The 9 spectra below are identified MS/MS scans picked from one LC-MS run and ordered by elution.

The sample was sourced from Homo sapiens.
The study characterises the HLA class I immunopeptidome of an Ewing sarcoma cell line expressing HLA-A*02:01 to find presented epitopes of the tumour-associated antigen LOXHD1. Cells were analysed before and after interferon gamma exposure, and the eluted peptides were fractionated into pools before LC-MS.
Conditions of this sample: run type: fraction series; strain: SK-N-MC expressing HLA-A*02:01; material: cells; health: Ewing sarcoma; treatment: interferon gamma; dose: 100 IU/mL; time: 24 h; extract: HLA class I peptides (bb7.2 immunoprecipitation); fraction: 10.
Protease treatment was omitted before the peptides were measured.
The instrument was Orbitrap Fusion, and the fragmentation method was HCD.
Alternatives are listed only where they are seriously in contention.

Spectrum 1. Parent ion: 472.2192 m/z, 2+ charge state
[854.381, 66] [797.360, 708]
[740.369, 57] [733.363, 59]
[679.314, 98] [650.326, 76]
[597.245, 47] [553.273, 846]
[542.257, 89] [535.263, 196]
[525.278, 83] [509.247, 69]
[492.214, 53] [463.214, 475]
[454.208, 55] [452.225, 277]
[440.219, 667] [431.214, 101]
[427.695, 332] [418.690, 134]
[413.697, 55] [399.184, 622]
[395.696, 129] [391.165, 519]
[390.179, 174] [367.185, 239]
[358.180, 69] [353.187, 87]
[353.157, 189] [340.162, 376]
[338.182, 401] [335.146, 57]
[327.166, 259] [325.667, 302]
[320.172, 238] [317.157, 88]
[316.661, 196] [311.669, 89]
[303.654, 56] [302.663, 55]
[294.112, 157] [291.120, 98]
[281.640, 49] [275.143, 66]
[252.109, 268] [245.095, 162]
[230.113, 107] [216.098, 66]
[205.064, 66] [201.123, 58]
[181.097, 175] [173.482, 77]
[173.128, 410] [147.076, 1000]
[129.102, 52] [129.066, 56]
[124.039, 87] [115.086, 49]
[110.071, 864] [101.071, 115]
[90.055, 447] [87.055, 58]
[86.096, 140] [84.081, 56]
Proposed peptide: SLHNTPM[+15.9949]GA
Probability: 99%
Alternatives: none close
Precursor error: +1.0 ppm; Cleavages seen: 7 of 8; Order not fixed by the main ion series: S1-L2
Assignments:
- imm. L/I, 86.096
- imm. N, 87.055
- y1, 90.055
- imm. H, 110.071
- y2-H2O, 129.066
- y2, 147.076
- a2, 173.128
- b2, 201.123
- internal M[+15.9949]G, 205.064
- internal NT, 216.098
- y3-CH4SO, 230.113
- internal PM[+15.9949], 245.095
- internal HN, 252.109
- y3, 294.112
- b6-H2O++, 316.661
- b6-NH3++, 317.157
- b3-H2O, 320.172
- b6++, 325.667
- y4-CH4SO, 327.166
- internal HNT-H2O, 335.146
- b3, 338.182
- internal HNT, 353.157
- b7-H2O++, 390.179
- y4, 391.165
- b7++, 399.184
- b8-H2O++, 418.690
- b8++, 427.695
- precursor-CH4SO++, 440.219
- b4, 452.225
- precursor-H2O++, 463.214
- y5, 492.214
- a5, 525.278
- b5-H2O, 535.263
- y6-CH4SO, 542.257
- b5, 553.273
- b6, 650.326
- y7-CH4SO, 679.314
- b7-CH4SO, 733.363
- b7, 797.360
- b8, 854.381

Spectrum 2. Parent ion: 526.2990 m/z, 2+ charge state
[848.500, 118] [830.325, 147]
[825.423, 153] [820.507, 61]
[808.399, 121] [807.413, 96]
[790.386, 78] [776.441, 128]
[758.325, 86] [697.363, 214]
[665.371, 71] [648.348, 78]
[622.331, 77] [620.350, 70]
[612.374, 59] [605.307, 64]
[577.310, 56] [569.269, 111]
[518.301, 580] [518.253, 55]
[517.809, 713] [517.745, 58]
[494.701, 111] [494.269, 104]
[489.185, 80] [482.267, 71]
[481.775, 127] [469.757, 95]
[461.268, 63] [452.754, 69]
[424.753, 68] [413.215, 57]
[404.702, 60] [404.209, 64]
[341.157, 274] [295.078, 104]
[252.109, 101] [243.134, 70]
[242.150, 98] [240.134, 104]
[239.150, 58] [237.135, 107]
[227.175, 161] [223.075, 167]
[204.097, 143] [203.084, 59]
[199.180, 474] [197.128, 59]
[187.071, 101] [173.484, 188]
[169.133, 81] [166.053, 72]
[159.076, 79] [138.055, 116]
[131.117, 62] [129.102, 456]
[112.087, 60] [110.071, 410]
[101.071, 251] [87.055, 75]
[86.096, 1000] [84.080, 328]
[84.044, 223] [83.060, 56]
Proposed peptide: LLQKEVHNA
Probability: 99%
Alternatives: none close
Precursor error: +1.2 ppm; Cleavages seen: 8 of 8; Order not fixed by the main ion series: none
Assignments:
- imm. E-H2O, 84.044
- imm. K-NH3, 84.080
- imm. L/I, 86.096
- imm. N, 87.055
- imm. Q, 101.071
- imm. H, 110.071
- y2-NH3, 187.071
- a2, 199.180
- y2, 204.097
- b2, 227.175
- internal VH, 237.135
- internal LQ, 242.150
- internal HN, 252.109
- y3, 341.157
- y7-H2O++, 404.209
- y7-NH3++, 404.702
- y7++, 413.215
- b7++, 424.753
- y8++, 469.757
- b8++, 481.775
- internal KEVH, 494.269
- y5, 569.269
- b5, 612.374
- y6, 697.363
- y7-H2O, 807.413
- y7-NH3, 808.399
- a7, 820.507
- y7, 825.423
- b7, 848.500

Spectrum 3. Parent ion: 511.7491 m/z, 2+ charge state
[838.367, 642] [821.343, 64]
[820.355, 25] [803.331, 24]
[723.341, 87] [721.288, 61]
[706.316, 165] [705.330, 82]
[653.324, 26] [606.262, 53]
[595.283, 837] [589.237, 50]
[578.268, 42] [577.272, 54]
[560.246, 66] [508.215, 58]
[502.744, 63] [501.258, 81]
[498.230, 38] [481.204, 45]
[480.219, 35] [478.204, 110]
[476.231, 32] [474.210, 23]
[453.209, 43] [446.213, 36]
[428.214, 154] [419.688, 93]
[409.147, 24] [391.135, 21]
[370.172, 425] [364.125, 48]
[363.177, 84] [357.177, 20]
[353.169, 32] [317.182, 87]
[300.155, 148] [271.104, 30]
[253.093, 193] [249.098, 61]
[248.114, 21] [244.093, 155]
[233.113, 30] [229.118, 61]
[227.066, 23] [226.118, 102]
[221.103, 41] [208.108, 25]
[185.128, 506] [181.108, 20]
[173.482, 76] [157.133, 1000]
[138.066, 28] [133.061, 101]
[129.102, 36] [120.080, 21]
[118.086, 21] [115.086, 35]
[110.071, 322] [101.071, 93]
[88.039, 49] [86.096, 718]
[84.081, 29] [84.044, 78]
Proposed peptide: ALDQPQHDV
Probability: 99%
Alternatives: none close
Precursor error: +0.8 ppm; Cleavages seen: 8 of 8; Order not fixed by the main ion series: none
Assignments:
- imm. Q-NH3, 84.044
- imm. L/I, 86.096
- imm. D, 88.039
- imm. Q, 101.071
- imm. H, 110.071
- y1, 118.086
- a2, 157.133
- b2, 185.128
- internal QP, 226.118
- internal LD, 229.118
- y2, 233.113
- internal DQ, 244.093
- internal HD, 253.093
- b3, 300.155
- y6-H2O++, 353.169
- internal LDQ, 357.177
- internal PQH, 363.177
- y3, 370.172
- y7++, 419.688
- b4, 428.214
- b8++, 453.209
- y8++, 476.231
- internal PQHD, 478.204
- y4-H2O, 480.219
- y4-NH3, 481.204
- y4, 498.230
- precursor-H2O++, 502.744
- y5-H2O, 577.272
- y5, 595.283
- b6, 653.324
- y6-H2O, 705.330
- y6-NH3, 706.316
- y6, 723.341
- y7-H2O, 820.355
- y7-NH3, 821.343
- y7, 838.367

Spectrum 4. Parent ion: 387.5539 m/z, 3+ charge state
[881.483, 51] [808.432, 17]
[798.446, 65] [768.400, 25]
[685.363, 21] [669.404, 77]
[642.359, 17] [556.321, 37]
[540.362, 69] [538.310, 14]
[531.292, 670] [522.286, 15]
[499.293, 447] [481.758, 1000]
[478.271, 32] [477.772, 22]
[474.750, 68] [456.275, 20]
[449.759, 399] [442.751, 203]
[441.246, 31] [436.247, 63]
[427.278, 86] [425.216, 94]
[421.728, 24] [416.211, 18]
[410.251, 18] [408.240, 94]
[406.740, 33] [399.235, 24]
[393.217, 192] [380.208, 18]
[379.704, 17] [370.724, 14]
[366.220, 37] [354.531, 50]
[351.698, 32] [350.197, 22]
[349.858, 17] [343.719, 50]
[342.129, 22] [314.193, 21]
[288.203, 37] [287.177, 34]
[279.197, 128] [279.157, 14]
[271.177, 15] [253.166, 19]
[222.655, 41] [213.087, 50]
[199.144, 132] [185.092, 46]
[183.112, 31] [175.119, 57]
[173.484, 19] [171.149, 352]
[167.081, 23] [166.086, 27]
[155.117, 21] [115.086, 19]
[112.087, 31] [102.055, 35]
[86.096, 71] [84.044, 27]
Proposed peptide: VVM[+15.9949]EEIRRL
Probability: 99%
Alternatives: none close
Precursor error: +1.3 ppm; Cleavages seen: 7 of 8; Order not fixed by the main ion series: R8-L9
Assignments:
- imm. E-H2O, 84.044
- imm. L/I, 86.096
- imm. E, 102.055
- imm. R-NH3, 112.087
- a2, 171.149
- b2, 199.144
- y3++, 222.655
- y2-NH3, 271.177
- y4++, 279.197
- y2, 288.203
- y5++, 343.719
- y8+++, 354.531
- precursor-CH4SO+++, 366.220
- y6-H2O++, 399.235
- y6++, 408.240
- y3-NH3, 427.278
- y7-CH4SO++, 449.759
- y7++, 481.758
- y8-CH4SO++, 499.293
- y8-H2O++, 522.286
- y8++, 531.292
- y4-NH3, 540.362
- y5-NH3, 669.404
- y6-NH3, 798.446

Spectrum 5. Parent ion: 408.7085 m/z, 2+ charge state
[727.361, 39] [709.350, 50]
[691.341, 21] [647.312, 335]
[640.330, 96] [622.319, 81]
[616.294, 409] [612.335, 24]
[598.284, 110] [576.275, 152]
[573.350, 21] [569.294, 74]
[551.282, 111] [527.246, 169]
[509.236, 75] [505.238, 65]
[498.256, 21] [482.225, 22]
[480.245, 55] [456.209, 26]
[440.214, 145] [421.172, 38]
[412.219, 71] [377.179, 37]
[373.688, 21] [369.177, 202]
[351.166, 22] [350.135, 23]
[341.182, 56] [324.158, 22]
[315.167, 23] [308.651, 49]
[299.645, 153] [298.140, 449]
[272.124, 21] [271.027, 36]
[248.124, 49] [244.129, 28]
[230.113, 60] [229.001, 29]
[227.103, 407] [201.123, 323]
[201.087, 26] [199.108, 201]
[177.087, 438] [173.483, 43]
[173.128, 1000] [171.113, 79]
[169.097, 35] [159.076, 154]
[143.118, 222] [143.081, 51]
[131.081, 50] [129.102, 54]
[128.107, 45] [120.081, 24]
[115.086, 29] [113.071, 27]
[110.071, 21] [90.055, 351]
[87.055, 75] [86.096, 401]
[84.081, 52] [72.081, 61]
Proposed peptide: SLPEAAASA
Probability: 99%
Alternatives: none close
Precursor error: -0.1 ppm; Cleavages seen: 5 of 8; Order not fixed by the main ion series: S1-L2, P3-A5
Assignments:
- imm. L/I, 86.096
- y1, 90.055
- internal AA-CO, 115.086
- internal AA, 143.081
- y2-H2O, 159.076
- a2, 173.128
- y2, 177.087
- internal PE-CO, 199.108
- internal EA, 201.087
- b2, 201.123
- internal PE, 227.103
- y3-H2O, 230.113
- y3, 248.124
- internal EAA, 272.124
- internal PEA, 298.140
- internal PEAA, 369.177
- internal PEAAA, 440.214
- b5-H2O, 480.245
- b5, 498.256
- internal PEAAAS, 527.246
- b6-H2O, 551.282
- b6, 569.294
- y7-H2O, 598.284
- a7, 612.335
- y7, 616.294
- b7-H2O, 622.319
- b7, 640.330
- b8-H2O, 709.350
- b8, 727.361

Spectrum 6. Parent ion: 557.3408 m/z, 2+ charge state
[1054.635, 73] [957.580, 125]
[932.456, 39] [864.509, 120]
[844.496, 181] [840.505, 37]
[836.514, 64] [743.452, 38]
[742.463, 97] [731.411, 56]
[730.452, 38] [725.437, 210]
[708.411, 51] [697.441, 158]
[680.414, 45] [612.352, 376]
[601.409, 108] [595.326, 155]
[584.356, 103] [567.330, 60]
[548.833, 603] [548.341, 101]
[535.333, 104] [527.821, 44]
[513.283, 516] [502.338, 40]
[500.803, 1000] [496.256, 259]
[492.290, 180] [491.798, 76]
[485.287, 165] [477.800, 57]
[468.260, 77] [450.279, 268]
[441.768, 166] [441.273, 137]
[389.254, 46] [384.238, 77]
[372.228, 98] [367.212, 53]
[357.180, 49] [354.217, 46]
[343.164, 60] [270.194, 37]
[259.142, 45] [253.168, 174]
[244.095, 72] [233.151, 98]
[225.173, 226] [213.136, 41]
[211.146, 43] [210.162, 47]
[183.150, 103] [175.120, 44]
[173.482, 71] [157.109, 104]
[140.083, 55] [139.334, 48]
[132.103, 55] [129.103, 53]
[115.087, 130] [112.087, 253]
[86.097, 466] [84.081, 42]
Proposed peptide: RLNEVIRTL
Probability: 99%
Alternatives: none close
Precursor error: +0.4 ppm; Cleavages seen: 8 of 8; Order not fixed by the main ion series: none
Assignments:
- imm. L/I, 86.097
- imm. R-NH3, 112.087
- y1, 132.103
- y2, 233.151
- internal NE, 244.095
- b2-NH3, 253.168
- b2, 270.194
- internal NEV, 343.164
- b6-H2O++, 354.217
- internal LNE, 357.180
- b3-NH3, 367.212
- y3-NH3, 372.228
- b3, 384.238
- y3, 389.254
- b7++, 441.273
- a4, 485.287
- b8++, 491.798
- b4-NH3, 496.256
- y4, 502.338
- b4, 513.283
- precursor-H2O++, 548.341
- precursor-NH3++, 548.833
- a5, 584.356
- b5-NH3, 595.326
- y5, 601.409
- b5, 612.352
- a6, 697.441
- b6-NH3, 708.411
- b6, 725.437
- y6, 730.452
- y7, 844.496
- b7-NH3, 864.509
- y8, 957.580

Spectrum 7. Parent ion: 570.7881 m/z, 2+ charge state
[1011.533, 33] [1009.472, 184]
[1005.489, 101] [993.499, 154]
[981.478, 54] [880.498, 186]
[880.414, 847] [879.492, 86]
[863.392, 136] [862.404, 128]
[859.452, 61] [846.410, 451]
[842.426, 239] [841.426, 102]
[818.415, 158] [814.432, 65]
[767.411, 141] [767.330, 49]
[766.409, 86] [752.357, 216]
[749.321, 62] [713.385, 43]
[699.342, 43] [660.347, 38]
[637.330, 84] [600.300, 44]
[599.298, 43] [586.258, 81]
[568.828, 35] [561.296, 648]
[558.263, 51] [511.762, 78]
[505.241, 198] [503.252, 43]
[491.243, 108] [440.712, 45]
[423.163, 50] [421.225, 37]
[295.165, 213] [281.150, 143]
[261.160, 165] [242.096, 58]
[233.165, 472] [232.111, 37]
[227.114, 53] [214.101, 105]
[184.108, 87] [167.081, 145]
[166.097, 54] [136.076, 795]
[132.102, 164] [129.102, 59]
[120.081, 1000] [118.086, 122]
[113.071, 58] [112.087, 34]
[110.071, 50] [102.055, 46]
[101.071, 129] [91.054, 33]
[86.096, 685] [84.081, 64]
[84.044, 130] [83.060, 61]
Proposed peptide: FLQDRGEYL
Probability: 99%
Alternatives: none close
Precursor error: +0.5 ppm; Cleavages seen: 7 of 8; Order not fixed by the main ion series: G6-E7
Assignments:
- imm. E-H2O, 84.044
- imm. L/I, 86.096
- imm. Q, 101.071
- imm. E, 102.055
- imm. R-NH3, 112.087
- imm. F, 120.081
- y1, 132.102
- imm. Y, 136.076
- a2, 233.165
- b2, 261.160
- y2, 295.165
- y7++, 440.712
- b8++, 505.241
- y5, 637.330
- b5, 660.347
- y6, 752.357
- a7, 818.415
- b7, 846.410
- y7-H2O, 862.404
- y7-NH3, 863.392
- y7, 880.414
- a8, 981.478
- y8, 993.499
- b8, 1009.472

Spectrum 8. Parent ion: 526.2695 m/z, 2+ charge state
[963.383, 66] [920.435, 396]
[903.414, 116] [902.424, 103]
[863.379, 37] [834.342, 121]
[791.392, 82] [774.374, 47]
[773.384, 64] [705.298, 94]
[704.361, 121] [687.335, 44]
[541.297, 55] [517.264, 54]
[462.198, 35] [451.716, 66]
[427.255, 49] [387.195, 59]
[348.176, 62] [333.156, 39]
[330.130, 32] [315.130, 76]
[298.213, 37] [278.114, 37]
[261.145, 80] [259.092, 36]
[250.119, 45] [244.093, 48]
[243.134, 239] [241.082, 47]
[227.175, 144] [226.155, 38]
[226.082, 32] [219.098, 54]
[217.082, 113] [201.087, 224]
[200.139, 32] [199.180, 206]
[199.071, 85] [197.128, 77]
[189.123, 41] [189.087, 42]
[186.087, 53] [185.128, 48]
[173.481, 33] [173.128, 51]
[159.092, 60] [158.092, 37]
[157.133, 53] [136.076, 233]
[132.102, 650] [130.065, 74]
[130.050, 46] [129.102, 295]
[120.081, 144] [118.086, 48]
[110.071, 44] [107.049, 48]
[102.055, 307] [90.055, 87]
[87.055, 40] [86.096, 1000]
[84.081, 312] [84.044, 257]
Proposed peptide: LLAENYSEL
Probability: 99%
Alternatives: none close
Precursor error: +1.1 ppm; Cleavages seen: 7 of 8; Order not fixed by the main ion series: none
Assignments:
- imm. E-H2O, 84.044
- imm. L/I, 86.096
- imm. N, 87.055
- imm. E, 102.055
- y1, 132.102
- imm. Y, 136.076
- internal LA-CO, 157.133
- internal LA, 185.128
- internal SE-CO, 189.087
- internal SE-H2O, 199.071
- a2, 199.180
- internal AE, 201.087
- internal SE, 217.082
- internal EN-H2O, 226.082
- b2, 227.175
- y2-H2O, 243.134
- internal EN, 244.093
- internal NY-CO, 250.119
- y2, 261.145
- internal NY, 278.114
- b3, 298.213
- internal AEN, 315.130
- y3, 348.176
- b4, 427.255
- precursor-H2O++, 517.264
- b5, 541.297
- b6-NH3, 687.335
- b6, 704.361
- b7-H2O, 773.384
- b7-NH3, 774.374
- b7, 791.392
- b8-H2O, 902.424
- b8-NH3, 903.414
- b8, 920.435
Likely interfering peptide: NAFEGWEEA, 2+, precursor 526.72. Ions: y1 90.055, b2 186.087, y2 219.098, b3 333.156, b4 462.198, b6 705.298, b7 834.342, b8 963.383

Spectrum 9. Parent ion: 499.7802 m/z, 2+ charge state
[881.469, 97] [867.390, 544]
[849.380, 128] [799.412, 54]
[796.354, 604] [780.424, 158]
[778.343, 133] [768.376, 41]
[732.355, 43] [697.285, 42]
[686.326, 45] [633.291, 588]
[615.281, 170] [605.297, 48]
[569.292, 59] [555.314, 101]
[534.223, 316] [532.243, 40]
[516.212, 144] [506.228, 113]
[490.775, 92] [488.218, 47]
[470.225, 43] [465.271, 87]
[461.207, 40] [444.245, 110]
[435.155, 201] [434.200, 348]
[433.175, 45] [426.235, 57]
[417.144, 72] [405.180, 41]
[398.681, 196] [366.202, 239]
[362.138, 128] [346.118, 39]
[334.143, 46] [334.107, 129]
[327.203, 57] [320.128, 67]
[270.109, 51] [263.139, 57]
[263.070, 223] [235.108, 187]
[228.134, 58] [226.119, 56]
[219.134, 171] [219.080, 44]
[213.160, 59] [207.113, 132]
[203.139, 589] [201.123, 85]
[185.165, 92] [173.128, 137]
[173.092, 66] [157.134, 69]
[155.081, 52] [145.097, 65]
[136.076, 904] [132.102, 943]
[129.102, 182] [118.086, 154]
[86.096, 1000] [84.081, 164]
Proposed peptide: VLNLDPGATV
Probability: 99%
Alternatives: none close
Precursor error: +1.4 ppm; Cleavages seen: 5 of 9; Order not fixed by the main ion series: V1-L2, L4-D5, P6-A8
Assignments:
- imm. L/I, 86.096
- y1, 118.086
- a2, 185.165
- y2-H2O, 201.123
- b2, 213.160
- y2, 219.134
- internal PGA, 226.119
- internal DPG, 270.109
- b3, 327.203
- y5-H2O, 426.235
- y5, 444.245
- precursor-H2O++, 490.775
- b5, 555.314
- b8, 780.424
- b9, 881.469
Likely interfering peptide: TAM[+15.9949]DVVYAL, 2+, precursor 499.75. Ions: y1 132.102, b2 173.092, y2 203.139, b3 320.128, y3 366.202, b4 435.155, y4 465.271, b5 534.223, b6 633.291, b7 796.354, b8 867.390